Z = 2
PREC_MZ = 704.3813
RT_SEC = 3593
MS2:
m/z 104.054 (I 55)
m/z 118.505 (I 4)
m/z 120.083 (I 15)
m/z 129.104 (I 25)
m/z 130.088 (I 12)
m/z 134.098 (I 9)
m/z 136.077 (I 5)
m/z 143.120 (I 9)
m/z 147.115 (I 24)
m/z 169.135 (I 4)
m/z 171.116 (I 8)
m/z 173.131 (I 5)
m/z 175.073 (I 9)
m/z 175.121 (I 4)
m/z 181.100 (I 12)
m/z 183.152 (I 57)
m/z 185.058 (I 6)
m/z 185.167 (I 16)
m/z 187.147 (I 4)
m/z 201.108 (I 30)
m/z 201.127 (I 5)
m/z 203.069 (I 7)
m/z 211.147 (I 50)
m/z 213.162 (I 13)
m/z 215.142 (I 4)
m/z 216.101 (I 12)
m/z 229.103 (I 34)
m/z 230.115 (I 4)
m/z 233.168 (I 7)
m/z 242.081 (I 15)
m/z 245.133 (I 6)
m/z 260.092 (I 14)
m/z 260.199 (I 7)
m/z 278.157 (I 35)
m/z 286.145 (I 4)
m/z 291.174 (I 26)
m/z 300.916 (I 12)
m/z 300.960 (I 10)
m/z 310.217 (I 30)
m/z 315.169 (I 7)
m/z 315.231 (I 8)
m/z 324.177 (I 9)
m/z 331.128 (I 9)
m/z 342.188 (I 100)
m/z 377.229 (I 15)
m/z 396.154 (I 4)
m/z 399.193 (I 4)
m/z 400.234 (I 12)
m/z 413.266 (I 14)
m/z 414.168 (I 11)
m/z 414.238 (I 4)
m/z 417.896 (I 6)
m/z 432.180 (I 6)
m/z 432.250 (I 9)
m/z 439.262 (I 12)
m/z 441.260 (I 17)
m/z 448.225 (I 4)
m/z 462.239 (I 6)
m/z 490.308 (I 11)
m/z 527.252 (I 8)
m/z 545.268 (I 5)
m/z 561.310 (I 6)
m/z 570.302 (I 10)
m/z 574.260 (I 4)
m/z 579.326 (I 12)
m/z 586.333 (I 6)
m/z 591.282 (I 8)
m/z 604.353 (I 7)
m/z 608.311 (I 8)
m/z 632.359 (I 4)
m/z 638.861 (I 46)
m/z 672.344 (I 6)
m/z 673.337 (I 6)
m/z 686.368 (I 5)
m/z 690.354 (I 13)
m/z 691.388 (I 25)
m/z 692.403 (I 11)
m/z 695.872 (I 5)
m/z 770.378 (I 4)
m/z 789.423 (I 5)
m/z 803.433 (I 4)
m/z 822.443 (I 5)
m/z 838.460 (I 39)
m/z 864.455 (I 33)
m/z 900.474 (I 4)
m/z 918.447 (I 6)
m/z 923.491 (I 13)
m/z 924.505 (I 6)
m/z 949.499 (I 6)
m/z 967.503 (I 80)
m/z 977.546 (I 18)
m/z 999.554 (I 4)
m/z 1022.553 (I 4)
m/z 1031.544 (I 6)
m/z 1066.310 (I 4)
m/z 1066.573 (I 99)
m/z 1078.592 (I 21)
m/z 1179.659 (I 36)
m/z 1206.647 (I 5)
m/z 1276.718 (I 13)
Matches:
1) MPIVEFSNLVMK [secure]
Mods: none
Molecular formula: C64H106N14O17S2
Calculated mass: 1406.7302 Da
Matched intensity: 66%
Bonds covered: 11 of 11
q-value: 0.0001
Precursor neutral mass: 1406.748 Da
Identified fragments: 104.05 imm M, 120.08 imm F, 129.10 y1-H2O+, 130.09 y1-NH3+, 147.12 y1+, 183.15 int(PI-CO), 185.17 int(IV-CO), 201.11 a2+, 211.15 int(PI), 213.16 int(IV), 229.10 b2+, 278.16 y2+, 310.22 int(PIV), 315.17 int(SNL), 324.18 b3-H2O+, 342.19 b3+, 377.23 y3+, 413.27 a4+, 414.24 int(SNLV), 439.26 int(PIVE), 441.26 b4+, 462.24 int(FSNL), 490.31 y4+, 570.30 b5+, 586.33 int(PIVEF), 604.35 y5+, 638.86 y11++, 691.39 y6+, 695.87 prec-NH3++, 838.46 y7+, 918.45 b8+, 949.50 y8-H2O+, 967.50 y8+, 1031.54 b9+, 1066.57 y9+, 1179.66 y10+, 1276.72 y11+

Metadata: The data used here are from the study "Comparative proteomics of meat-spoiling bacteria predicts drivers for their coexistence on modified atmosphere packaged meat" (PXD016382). The sample: material: bacterial cells; medium: meat simulation medium; time: exponential growth phase. Digested with trypsin. Mass spectrometer Q Exactive HF-X, fragmentation HCD.